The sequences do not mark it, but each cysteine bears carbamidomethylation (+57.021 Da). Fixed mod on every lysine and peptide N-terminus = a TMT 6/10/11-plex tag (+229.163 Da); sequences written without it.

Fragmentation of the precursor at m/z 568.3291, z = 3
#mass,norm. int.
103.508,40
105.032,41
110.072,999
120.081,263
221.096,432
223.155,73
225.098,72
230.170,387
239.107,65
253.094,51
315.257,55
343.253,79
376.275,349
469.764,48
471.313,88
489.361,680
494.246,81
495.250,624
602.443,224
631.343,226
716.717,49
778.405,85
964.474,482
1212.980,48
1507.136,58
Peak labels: 376.28: y1, 489.36: y2, 602.44: y3, 343.25: b1, 471.31: b2, 631.34: b3, 778.41: b4, 964.47: b6, 315.26: a1, 225.10: internal DH-CO, 253.09: internal DH, 110.07: immonium H, 120.08: immonium F, 230.17: whole tag
Candidate: IQCFADHILK - near certain
Modifications: only the fixed ones; Formula: C72[13C]8H129N17[15N]2O19S; Theoretical neutral mass: 1701.9642 Da; Matched intensity: 72%; Cleavages seen: 8 of 9; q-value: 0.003; Taxon: Homo sapiens; Termini: one end was not made by the enzyme; Residues whose order the peaks leave open: A5-D6

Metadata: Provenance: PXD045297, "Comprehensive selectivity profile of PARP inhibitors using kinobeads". Sample species: Homo sapiens. The digesting enzyme was trypsin.